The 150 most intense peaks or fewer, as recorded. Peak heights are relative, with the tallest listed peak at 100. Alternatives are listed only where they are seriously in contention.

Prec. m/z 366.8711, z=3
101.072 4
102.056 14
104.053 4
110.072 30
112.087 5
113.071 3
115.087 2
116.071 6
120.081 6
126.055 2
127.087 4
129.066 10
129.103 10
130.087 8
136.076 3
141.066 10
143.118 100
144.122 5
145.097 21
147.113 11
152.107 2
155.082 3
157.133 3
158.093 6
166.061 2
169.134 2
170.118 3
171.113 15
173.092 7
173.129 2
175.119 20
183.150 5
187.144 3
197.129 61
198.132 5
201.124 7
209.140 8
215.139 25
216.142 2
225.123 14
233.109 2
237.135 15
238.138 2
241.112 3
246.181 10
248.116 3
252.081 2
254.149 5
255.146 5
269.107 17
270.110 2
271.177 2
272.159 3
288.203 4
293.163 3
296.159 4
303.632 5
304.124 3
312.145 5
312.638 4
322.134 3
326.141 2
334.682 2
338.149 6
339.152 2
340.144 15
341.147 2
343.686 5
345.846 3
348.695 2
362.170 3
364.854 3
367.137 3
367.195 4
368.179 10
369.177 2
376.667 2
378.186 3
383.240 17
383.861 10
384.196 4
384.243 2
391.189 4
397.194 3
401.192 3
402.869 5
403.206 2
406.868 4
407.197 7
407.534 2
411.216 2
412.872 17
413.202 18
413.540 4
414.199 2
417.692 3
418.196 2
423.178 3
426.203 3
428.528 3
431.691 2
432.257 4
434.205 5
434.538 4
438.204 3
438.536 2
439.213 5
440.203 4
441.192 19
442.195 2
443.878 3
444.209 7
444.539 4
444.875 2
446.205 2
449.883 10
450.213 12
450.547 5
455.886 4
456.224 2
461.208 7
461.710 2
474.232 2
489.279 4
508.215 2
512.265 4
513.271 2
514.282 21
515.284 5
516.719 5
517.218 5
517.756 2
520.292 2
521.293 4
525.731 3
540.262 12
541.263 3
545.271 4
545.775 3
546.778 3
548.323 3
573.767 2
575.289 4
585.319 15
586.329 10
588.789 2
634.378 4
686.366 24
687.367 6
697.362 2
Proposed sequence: ELGITAMHVK 99%
Elemental formula: C48H83N13O14S
Error: +1.0 ppm
Explained intensity: 27%
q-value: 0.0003
Neutral mass: 1097.591 Da
Order not fixed by the main ion series: E1-I4
Peak identities:
ion	m/z
a1	102.056
imm. M	104.053
imm. H	110.072
y1-H2O	129.103
y1-NH3	130.087
y1	147.113
a2	215.139
a2+i	216.142
b2-H2O	225.123
y2	246.181
a3	272.159
y5^2	293.163
y6-H2O^2	334.682
int AMH	340.144
int AMH+i	341.147
y6^2	343.686
y3	383.240
y3+i	384.243
int AMHV	439.213
int TAMH	441.192
int TAMH+i	442.195
b5	514.282
b5+i	515.284
b6	585.319
y6	686.366
y6+i	687.367

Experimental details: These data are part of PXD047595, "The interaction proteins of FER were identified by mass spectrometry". Taxonomy: Arabidopsis thaliana. Sample conditions: genotype: FER-GFP transgenic; treatment: FER-GFP pull-down. The enzyme used for digestion was trypsin. Spectra were acquired by HCD fragmentation; the instrument was Q Exactive Plus.